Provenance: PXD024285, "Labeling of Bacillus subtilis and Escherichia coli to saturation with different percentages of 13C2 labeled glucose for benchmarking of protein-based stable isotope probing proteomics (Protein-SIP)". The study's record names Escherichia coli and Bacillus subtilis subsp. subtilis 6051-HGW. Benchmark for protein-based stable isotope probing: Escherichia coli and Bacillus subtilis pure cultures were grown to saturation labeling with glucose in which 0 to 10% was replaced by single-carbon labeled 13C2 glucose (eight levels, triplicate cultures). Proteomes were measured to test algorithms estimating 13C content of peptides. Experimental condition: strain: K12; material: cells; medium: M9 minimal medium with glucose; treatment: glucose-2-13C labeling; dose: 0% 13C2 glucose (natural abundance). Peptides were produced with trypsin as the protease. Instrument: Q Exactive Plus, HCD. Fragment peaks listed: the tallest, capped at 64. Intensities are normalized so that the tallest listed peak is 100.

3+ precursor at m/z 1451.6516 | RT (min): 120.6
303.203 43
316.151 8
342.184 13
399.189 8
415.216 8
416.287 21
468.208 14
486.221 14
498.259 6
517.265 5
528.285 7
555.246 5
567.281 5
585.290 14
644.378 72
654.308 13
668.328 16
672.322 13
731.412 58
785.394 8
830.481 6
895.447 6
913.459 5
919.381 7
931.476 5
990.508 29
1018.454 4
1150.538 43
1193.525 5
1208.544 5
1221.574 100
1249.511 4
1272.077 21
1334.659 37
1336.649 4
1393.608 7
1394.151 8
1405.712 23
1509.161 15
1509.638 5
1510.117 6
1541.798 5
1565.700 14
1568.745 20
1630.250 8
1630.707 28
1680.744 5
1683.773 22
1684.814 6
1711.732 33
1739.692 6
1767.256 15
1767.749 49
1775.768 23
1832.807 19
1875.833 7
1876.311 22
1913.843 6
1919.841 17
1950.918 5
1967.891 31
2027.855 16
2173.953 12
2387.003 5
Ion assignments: 303.203 y3; 416.287 y4; 644.378 y6; 731.412 y7; 830.481 y8; 990.508 y9; 1150.538 y10; 1221.574 y11; 1334.659 y12; 1405.712 y13; 1568.745 y14; 1683.773 y15; 2173.953 y19; 1193.525 y21^2; 1565.700 y27^2; 1711.732 y29^2; 1775.768 y30^2; 1875.833 y32^2; 415.216 b4; 931.476 b9; 1680.744 b15; 1967.891 b17; 1767.256 y30-NH3^2; 498.259 b5-H2O; 585.290 b6-H2O; 672.322 b7-H2O; 785.394 b8-H2O; 913.459 b9-H2O; 316.151 int. SID; 342.184 int. PMI; 1767.749 y30-NH3^2 isotope
Proposed peptide: VSIDTSSLQYENDDLMRPDFNNDDYAIAC(cam)C(cam)VSPMIVGK, 99%
Theoretical neutral mass: 4351.9382 Da
Error: -1.2 ppm
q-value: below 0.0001
Protein: Formate acetyltransferase 1 (pflB, P09373)
Species: Escherichia coli
Neutral mass: 4351.933 Da
Order taken from the database: V1-D4, T5-S6, S7-L8, Y10-E11, N12-L15, M16-R17, P18-D19, F20-D23, P33-M34, V36-K38